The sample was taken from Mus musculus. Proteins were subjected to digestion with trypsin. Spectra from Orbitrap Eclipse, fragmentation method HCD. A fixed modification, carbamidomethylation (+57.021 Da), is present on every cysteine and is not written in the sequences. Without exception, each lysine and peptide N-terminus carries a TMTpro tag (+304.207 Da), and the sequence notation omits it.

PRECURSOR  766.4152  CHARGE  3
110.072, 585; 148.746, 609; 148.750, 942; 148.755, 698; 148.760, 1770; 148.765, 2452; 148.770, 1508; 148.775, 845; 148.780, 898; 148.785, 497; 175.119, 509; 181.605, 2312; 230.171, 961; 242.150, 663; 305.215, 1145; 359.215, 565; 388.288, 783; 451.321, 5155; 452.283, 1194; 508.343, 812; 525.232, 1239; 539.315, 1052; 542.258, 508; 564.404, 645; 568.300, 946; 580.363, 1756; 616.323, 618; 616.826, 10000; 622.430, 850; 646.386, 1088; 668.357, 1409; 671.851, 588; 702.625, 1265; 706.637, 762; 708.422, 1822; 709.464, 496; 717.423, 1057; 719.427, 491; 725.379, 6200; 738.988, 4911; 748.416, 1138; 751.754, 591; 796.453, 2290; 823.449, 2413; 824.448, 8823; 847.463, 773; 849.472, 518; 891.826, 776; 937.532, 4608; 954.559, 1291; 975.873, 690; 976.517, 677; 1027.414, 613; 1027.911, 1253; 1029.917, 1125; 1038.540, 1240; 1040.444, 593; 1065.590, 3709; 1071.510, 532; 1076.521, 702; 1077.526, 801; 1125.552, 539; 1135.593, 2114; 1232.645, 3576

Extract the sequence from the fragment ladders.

The precursor, m/z 766.4152 with charge state 3+, has neutral mass 2296.224 Da.

Beginning at water plus a proton (19.018), read the y ions from the C-terminus:
y1 451.321: +432.303 = K(+304.21)
y2 580.363: +129.042 = E
y3 708.422: +128.059 = Q
y4 823.449: +115.027 = D
y6 1038.540: +215.091 = perhaps N + T, or Q + S (order unknown)
y7 1135.593: +97.053 = P
y8 1232.645: +97.052 = P
Final y -> MH+: 1064.59 = an unresolved gap

b ladder from the N-terminus, baseline proton = 1.007:
b1 452.283: +451.276 = F with the terminal +304.21
b2 539.315: +87.032 = S
b3 668.357: +129.042 = E
b4 725.379: +57.022 = G
b5 824.448: +99.069 = V
b6 937.532: +113.084 = L/I
b7 1065.590: +128.058 = Q

Together the steps give FSEGVLQPP<gap 215.091>DQEK, with each open stretch written as its mass. I and L are not distinguished.

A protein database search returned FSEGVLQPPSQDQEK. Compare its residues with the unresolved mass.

Gap 215.091 -> SQ (215.091)
Calculated mass 2296.220 Da; observed 2296.224 Da.

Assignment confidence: confident
Assignments: 451.32 = y1, 580.36 = y2, 708.42 = y3, 823.45 = y4, 1038.54 = y6, 1135.59 = y7, 568.30 = y7^2, 1232.65 = y8, 616.83 = y8^2, 452.28 = b1, 539.32 = b2, 668.36 = b3, 725.38 = b4, 824.45 = b5, 937.53 = b6, 1065.59 = b7, 671.85 = y9-18^2, 796.45 = a5, 242.15 = int. LQ, 525.23 = int. PPSQD, 305.22 = intact tag